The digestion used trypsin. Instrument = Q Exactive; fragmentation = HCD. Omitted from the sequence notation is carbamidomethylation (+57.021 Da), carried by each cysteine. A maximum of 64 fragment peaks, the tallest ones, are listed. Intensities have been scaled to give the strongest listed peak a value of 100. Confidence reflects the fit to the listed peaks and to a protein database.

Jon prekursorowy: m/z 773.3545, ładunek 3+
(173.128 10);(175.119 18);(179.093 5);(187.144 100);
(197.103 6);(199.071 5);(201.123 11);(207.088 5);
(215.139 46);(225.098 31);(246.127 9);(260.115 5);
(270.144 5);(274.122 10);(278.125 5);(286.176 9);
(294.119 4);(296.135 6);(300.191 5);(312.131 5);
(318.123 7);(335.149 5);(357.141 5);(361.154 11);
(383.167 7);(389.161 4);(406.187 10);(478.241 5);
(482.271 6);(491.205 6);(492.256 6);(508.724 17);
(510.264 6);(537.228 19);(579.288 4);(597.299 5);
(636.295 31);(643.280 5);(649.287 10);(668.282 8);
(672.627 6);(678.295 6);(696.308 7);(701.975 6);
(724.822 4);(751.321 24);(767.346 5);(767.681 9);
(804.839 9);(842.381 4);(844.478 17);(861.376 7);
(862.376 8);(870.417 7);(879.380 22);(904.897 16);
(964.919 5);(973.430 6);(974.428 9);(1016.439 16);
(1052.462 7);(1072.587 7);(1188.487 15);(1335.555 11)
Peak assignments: 187.144 [a2] | 215.139 [b2] | 225.098 [SH internal] | 636.295 [y5] | 751.321 [y6] | 879.380 [y7] | 537.228 [y4] | 175.119 [y1] | 508.724 [y8 2+] | 904.897 [y15 2+] | 1016.439 [y8] | 1188.487 [y10] | 1335.555 [y11] | 361.154 [SLC internal] | 201.123 [SL internal] | 406.187 [y3] | 274.122 [LC internal] | 173.128 [SL-CO internal] | 246.127 [LC-CO internal] | 286.176 [b3] | 767.681 [precursor-NH3 3+] | 804.839 [y13 2+] | 668.282 [y11 2+] | 861.376 [y14 2+] | 318.123 [y2-NH3] | 383.167 [ASHS internal] | 870.417 [b8] | 1052.462 [y18 2+] | 482.271 [a5] | 678.295 [y17 3+] | 197.103 [SH-CO internal] | 492.256 [b9 2+] | 296.135 [ASH internal] | 701.975 [y18 3+] | 510.264 [b5] | 973.430 [y16 2+] | 312.131 [SHS internal] | 335.149 [y2] | 207.088 [SH-H2O internal] | 278.125 [ASH-H2O internal] | 597.299 [b6] | 767.346 [precursor-H2O 3+] | 964.919 [y16-NH3 2+] | 389.161 [y3-NH3] | 294.119 [SHS-H2O internal] | 724.822 [y12 2+] | 579.288 [b6-H2O]
Top candidate: TLASHSLCIFGDHQDVMACR (prob. 0.99)
Mods: only the fixed ones | Formula: C96H152N30O31S3 | Error: +0.6 ppm | Bond coverage: 17 of 19 | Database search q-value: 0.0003 | Neutral mass: 2317.042 Da